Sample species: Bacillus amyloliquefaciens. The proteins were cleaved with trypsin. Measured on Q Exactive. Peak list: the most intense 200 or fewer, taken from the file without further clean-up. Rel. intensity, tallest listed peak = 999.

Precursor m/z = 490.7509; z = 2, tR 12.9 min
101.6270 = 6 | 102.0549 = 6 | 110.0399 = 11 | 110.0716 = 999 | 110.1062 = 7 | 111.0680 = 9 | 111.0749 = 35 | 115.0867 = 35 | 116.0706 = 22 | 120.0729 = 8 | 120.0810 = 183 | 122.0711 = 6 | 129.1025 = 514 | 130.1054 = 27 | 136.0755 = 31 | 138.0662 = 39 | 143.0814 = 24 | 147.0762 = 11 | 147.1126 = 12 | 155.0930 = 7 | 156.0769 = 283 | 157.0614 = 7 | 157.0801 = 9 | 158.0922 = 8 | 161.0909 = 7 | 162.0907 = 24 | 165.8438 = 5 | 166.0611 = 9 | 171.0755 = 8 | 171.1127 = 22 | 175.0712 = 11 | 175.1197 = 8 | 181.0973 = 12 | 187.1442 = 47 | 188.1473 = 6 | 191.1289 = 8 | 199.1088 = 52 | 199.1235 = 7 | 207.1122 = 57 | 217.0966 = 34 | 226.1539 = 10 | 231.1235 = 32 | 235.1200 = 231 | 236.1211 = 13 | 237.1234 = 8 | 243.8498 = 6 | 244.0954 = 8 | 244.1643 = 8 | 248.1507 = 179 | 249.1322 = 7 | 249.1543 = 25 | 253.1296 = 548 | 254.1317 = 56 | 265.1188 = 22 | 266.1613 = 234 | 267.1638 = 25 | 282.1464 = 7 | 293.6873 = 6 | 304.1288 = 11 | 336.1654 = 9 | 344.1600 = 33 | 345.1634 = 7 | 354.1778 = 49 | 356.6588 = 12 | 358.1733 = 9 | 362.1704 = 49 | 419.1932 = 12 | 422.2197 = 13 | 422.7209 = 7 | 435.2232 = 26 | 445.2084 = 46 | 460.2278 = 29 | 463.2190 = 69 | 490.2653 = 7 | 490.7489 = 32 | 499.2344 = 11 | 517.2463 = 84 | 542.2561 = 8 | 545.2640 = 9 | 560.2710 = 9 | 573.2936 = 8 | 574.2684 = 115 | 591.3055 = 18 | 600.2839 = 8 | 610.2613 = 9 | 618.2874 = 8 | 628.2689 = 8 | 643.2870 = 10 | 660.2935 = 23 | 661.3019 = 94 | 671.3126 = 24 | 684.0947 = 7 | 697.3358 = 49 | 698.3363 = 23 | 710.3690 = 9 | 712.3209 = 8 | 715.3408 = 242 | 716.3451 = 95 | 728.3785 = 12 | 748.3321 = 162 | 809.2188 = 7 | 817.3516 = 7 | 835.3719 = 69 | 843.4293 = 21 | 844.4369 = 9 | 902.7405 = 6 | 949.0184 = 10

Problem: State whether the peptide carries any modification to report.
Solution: Nope.

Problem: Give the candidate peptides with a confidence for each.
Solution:
1) HKPTYTPH - 99%

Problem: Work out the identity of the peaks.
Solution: immonium H at 110.07; immonium H 13C at 111.07; immonium Y at 136.08; y1-18 at 138.07; y1 at 156.08; y1 13C at 157.08; PT-28 internal at 171.11; PT-18 internal at 181.10; PT internal at 199.11; KP internal at 226.15; y2-18 at 235.12; y2-18 13C at 236.12; TY-28 internal at 237.12; b2-18 at 248.15; b2-17 at 249.13; b2-18 13C at 249.15; y2 at 253.13; y2 13C at 254.13; TY internal at 265.12; b2 at 266.16; b2 13C at 267.16; y3-18 at 336.17; PTY-18 internal at 344.16; PTY-18 internal 13C at 345.16; y3 at 354.18; y6(2+) at 358.17; PTY internal at 362.17; y7(2+) at 422.22; y7(2+) 13C at 422.72; PTYT internal at 463.22; KPTY internal at 490.27; prec(2+) at 490.75; y4-18 at 499.23; y4 at 517.25; PTYTP internal at 560.27; y5-18 at 600.28; y5 at 618.29; y6-18 at 697.34; y6-18 13C at 698.34; b6-18 at 710.37; y6 at 715.34; y6 13C at 716.35; b6 at 728.38; y7 at 843.43; y7 13C at 844.44

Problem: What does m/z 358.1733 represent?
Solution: m/z 358.1733: y6(2+), the last 6 residues (PTYTPH), charge 2+.